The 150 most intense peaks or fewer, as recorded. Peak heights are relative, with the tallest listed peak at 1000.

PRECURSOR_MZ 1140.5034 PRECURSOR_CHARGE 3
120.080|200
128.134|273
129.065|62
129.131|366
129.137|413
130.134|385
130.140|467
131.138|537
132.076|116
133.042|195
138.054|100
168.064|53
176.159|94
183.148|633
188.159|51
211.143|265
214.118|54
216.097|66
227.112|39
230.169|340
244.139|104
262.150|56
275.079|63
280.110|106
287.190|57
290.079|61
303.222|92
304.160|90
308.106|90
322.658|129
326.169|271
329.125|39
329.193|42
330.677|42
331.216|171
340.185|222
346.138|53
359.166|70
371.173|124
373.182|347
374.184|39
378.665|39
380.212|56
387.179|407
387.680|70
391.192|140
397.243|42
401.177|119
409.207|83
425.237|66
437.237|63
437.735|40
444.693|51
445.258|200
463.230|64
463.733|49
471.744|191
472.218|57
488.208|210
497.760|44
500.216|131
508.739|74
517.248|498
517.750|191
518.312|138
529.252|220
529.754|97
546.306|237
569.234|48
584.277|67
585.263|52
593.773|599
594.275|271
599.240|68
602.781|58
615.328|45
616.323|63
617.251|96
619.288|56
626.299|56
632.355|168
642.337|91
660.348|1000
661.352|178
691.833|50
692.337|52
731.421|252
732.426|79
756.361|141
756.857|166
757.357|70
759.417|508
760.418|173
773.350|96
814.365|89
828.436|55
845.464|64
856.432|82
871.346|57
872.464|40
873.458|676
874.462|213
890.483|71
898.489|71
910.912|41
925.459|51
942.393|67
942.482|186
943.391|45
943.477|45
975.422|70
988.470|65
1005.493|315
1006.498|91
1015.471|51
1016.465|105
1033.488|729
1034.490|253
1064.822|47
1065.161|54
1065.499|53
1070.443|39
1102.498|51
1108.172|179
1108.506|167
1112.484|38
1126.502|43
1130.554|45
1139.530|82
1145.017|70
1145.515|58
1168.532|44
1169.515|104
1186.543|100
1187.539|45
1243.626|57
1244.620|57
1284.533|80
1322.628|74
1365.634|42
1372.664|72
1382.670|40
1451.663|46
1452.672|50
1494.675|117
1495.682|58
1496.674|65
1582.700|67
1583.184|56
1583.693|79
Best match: (+229.16)-TNTNVNC(+57.02)PIEC(+57.02)FMPLDVQADREDS(+79.97)RE, probability 99%
Molecular formula: C134[13C]4H221N39[15N]O53PS3 | Calculated mass: 3418.4832 Da | Mass error: +1.5 ppm | Intensity explained: 70% | Bonds covered: 10 of 25 | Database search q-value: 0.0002 | Neutral mass: 3418.488 Da
Assigned peaks: 120.08 = immonium F; 128.13 = reporter; 129.13 = reporter; 129.14 = reporter; 130.13 = reporter; 130.14 = reporter; 131.14 = reporter; 133.04 = immonium C(cam); 183.15 = int(PI-CO); 211.14 = int(PI); 214.12 = int(NV); 216.10 = int(NT); 230.17 = cleaved tag; 275.08 = int(NC(+57.02)); 280.11 = int(C(+57.02)F-CO); 290.08 = int(EC(+57.02)); 303.22 = a1; 304.16 = y2; 308.11 = int(C(+57.02)F); 326.17 = int(PLD); 331.22 = b1; 340.19 = int(PIE); 371.17 = int(C(+57.02)PI); 373.18 = y3-H3PO4; 374.18 = y3-H3PO4 isotope; 387.18 = y6-H3PO4++; 387.68 = y6-H3PO4++ isotope; 401.18 = int(DRE); 425.24 = int(PLDV); 444.69 = y7-H3PO4++; 445.26 = b2; 488.21 = y4-H3PO4; 500.22 = int(C(+57.02)PIE); 518.31 = a3; 546.31 = b3; 593.77 = y10-H3PO4++; 594.28 = y10-H3PO4++ isotope; 617.25 = y5-H3PO4; 632.36 = a4; 642.34 = b4-H2O; 660.35 = b4; 661.35 = b4 isotope; 731.42 = a5; 732.43 = a5 isotope; 756.36 = y13-H3PO4++; 756.86 = y13-H3PO4++ isotope; 757.36 = y13-H3PO4++ 2nd isotope; 759.42 = b5; 760.42 = b5 isotope; 773.35 = y6-H3PO4; 845.46 = a6; 856.43 = b6-NH3; 873.46 = b6; 874.46 = b6 isotope; 975.42 = y16-H3PO4++; 1005.49 = a7; 1006.50 = a7 isotope; 1015.47 = b7-H2O; 1016.47 = b7-NH3; 1033.49 = b7; 1034.49 = b7 isotope; 1145.02 = y19-H3PO4++; 1145.52 = y19-H3PO4++ isotope; 1186.54 = y10-H3PO4; 1187.54 = y10-H3PO4 isotope; 1243.63 = b9; 1244.62 = b9 isotope; 1372.66 = b10

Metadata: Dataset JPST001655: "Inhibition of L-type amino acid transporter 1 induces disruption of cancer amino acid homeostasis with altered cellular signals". The sample originates from Homo sapiens. Recorded for this sample: material: biliary tract cancer cells; strain: KKU-100; time: 30 min; extract: Fe(III)-IMAC phosphopeptide enrichment. Cleaved with trypsin. MS used: Q Exactive.